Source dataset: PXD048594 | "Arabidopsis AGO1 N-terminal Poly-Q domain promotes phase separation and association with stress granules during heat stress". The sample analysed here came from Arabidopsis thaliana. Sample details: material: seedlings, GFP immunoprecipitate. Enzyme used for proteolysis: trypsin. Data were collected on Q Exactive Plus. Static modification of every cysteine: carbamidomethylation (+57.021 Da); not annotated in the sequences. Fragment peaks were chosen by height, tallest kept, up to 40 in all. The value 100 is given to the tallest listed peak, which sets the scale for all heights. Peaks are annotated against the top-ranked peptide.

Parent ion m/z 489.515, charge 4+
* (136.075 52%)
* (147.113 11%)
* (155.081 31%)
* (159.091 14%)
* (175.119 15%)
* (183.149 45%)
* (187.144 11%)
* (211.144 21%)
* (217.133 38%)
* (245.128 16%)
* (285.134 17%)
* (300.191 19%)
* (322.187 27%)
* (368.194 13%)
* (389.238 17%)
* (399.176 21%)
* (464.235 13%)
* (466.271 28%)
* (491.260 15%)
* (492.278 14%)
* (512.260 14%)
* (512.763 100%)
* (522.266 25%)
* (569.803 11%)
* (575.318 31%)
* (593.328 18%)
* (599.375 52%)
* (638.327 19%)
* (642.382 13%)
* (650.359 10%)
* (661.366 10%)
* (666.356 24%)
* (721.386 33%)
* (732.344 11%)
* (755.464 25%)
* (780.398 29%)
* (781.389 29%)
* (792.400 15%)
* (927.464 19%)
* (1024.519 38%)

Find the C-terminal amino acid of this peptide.
R (arginine).

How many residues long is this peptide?
17 amino acid residues.

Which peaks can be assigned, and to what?
y1 = 175.119; y2 = 322.187; y5 = 666.356; y6 = 780.398; y7 = 927.464; y7^2+ = 464.235; y8 = 1024.519; y8^2+ = 512.763; b4 = 492.278; b5 = 593.328; b7 = 721.386; b5-H2O = 575.318; internal GP = 155.081; internal PL-CO = 183.149; internal PL = 211.144; internal PF-CO = 217.133; internal PF = 245.128; immonium Y = 136.075

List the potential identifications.
1. KSLYTAGPLPFNSKEFR [0.99]